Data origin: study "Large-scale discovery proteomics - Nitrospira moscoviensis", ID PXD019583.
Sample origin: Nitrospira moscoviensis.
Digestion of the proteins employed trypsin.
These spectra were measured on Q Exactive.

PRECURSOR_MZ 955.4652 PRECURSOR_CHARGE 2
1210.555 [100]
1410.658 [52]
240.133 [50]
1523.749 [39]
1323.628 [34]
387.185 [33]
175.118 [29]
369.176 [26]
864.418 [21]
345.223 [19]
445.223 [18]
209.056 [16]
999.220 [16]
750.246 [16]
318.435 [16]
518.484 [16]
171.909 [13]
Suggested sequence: EKELSISMQNFEEAVR (confidence 90%)
Mods: none | Elemental formula: C81H132N22O29S | Mass error: -4.9 ppm | Explained intensity: 78% | Bonds covered: 7 of 15 | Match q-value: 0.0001 | Precursor neutral mass: 1908.916 Da | Residues the ladder does not order: E1-E3, S7-Q9, N10-E13, A14-V15
Interpreted peaks: [(175.118, "y1"), (345.223, "y3"), (864.418, "y7"), (1210.555, "y10"), (1323.628, "y11"), (1410.658, "y12"), (1523.749, "y13"), (387.185, "b3"), (240.133, "b2-H2O"), (369.176, "b3-H2O")]